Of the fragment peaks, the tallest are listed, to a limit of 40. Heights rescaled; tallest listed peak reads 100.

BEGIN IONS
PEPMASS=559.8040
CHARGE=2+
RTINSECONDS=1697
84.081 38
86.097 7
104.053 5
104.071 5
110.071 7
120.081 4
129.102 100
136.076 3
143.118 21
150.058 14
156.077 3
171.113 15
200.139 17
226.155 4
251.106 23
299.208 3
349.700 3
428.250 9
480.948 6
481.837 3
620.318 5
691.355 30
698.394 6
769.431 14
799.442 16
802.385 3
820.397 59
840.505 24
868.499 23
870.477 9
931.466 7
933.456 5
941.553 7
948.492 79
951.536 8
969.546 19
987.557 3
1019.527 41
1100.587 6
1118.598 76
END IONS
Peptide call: VAKEARNVTM, 0.99
PTMs: none; Mass error: +1.8 ppm; Intensity explained: 74%; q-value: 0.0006; Protein's organism: Homo sapiens; Measured neutral mass: 1117.593 Da; Stretches of unproven order: R6-N7
Explained peaks: 948.492 = y8; 1118.598 = precursor; 820.397 = y7; 1019.527 = y9; 84.081 = imm(K-NH3); 691.355 = y6; 840.505 = a8; 868.499 = b8; 251.106 = y2; 143.118 = a2; 969.546 = b9; 200.139 = int AK; 171.113 = b2; 150.058 = y1; 769.431 = b7; 428.250 = b4; 951.536 = b9-H2O; 941.553 = a9; 931.466 = y8-NH3; 104.053 = imm(M); 620.318 = y5; 299.208 = b3; 802.385 = y7-H2O

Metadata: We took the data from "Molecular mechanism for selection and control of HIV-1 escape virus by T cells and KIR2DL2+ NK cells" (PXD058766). Organisms in this study: Homo sapiens and Human immunodeficiency virus 1. The study examines how HLA-C*12:02-restricted CD8+ T cells select an HIV-1 Pol escape mutant (PolV472A) and how KIR2DL2+ NK cells recognise cells infected with it. HLA class I immunopeptidomes were profiled from CD4.221-C*12:02 cells infected with wild-type NL4-3 or the PolV472A mutant virus, each sample split into odd and even HPLC fraction pools. The sample: strain: CD4.221-C*12:02; material: B lymphoblastoid cells; treatment: HIV-1 NL4-3 PolV472A infection; genotype: virus Pol V472A mutant; time: 3 days post infection; extract: HLA class I peptides (W6/32 immunoprecipitation); fraction: odd fraction pool. Protease digestion: not performed. Note that the instrument was Q Exactive HF.